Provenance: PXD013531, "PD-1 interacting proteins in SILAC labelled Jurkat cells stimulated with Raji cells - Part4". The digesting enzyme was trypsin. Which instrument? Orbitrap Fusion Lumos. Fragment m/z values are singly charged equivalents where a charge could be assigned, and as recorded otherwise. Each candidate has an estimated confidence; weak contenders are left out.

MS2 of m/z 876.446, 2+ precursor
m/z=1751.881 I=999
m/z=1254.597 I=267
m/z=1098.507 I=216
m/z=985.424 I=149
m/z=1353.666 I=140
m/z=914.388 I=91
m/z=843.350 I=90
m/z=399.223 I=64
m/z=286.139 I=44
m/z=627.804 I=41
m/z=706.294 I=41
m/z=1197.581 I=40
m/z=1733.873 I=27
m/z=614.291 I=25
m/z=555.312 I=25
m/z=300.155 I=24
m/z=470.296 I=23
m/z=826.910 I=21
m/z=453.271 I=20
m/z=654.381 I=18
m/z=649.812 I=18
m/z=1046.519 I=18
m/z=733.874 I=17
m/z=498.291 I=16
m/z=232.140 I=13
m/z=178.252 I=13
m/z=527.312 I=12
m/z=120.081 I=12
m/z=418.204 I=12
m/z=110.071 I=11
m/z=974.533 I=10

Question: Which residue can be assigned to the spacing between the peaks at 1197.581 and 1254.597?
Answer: A gap of 57.016 fits glycine (G), residue mass 57.021.

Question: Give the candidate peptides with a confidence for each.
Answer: VGELVGVLAAHC[+57.0215]QGEGR
Reliability: 99%

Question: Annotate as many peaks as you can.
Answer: prec at 1751.881 | y(12) at 1254.597 | y(10) at 1098.507 | y(9) at 985.424 | y(13) at 1353.666 | y(8) at 914.388 | y(7) at 843.350 | b(4) at 399.223 | b(3) at 286.139 | y(12)++ at 627.804 | y(6) at 706.294 | y(11) at 1197.581 | b(6) at 555.312 | GEL internal at 300.155 | a(5) at 470.296 | y(16)++ at 826.910 | b(7) at 654.381 | y(14)++ at 733.874 | b(5) at 498.291 | y(2) at 232.140 | y(4) at 418.204 | immonium H at 110.071

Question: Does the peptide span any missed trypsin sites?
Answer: No, none.

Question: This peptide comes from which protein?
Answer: Unconventional myosin-Ig (MYO1G, B0I1T2), residues 954 to 970.